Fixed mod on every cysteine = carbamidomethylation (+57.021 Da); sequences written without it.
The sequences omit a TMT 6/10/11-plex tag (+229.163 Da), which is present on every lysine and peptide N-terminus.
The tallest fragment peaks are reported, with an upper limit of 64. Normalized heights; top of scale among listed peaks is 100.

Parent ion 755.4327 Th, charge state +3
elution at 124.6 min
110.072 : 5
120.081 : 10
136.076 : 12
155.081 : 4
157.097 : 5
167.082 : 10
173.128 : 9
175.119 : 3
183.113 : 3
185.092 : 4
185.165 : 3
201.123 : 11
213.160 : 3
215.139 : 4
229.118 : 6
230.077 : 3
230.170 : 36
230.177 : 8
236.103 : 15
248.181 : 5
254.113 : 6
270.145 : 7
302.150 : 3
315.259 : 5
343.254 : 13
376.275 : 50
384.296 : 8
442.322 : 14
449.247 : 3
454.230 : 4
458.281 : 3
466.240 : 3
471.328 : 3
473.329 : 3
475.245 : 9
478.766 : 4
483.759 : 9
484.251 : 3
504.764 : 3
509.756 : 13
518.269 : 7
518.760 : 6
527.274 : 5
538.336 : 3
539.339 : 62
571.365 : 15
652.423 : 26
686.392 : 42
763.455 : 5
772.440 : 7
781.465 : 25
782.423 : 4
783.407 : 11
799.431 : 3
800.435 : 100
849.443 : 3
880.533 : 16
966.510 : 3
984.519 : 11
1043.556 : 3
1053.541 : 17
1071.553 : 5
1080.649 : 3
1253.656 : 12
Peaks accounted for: 136.076 [Y immonium], 157.097 [int. PS-CO], 167.082 [int. PS-H2O], 173.128 [int. SL-CO], 183.113 [int. SL-H2O], 185.092 [int. PS], 185.165 [int. LV-CO], 201.123 [int. SL], 213.160 [int. LV], 229.118 [int. VE], 230.077 [int. DN], 230.170 [cleaved tag], 315.259 [a1], 343.254 [b1], 376.275 [y1], 442.322 [b2], 539.339 [y2], 571.365 [b3], 652.423 [y3], 686.392 [b4], 763.455 [y4-H2O], 772.440 [a5], 781.465 [y4], 782.423 [b5-H2O], 783.407 [b5-NH3], 800.435 [b5], 880.533 [y5], 966.510 [b7-H2O], 984.519 [b7], 1043.556 [a8], 1053.541 [b8-H2O], 1071.553 [b8], 1080.649 [y7], 1253.656 [b10-H2O]
Rank 1: LVEDNPSSLSLVEIYK, probability 0.99
Mods: only the fixed ones
Molecular formula: C97[13C]8H172N20[15N]2O32
Monoisotopic mass: 2263.2717 Da
Mass error: +2.0 ppm
Bonds covered: 13 of 15
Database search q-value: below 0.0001
Protein match: Transformation/transcription domain-associated protein (TRRAP, Q9Y4A5)
Residues: 3583-3598
Taxon: Homo sapiens
Observed mass: 2263.276 Da
Residues whose order the peaks leave open: P6-S7, S10-L11

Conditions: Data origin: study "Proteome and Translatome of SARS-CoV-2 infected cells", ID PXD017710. The sample derives from Homo sapiens. The sample: run type: fraction series; material: cells; fraction: 4. The proteins were cleaved with trypsin. The mass spectrometer used was Q Exactive HF, with HCD as the fragmentation method.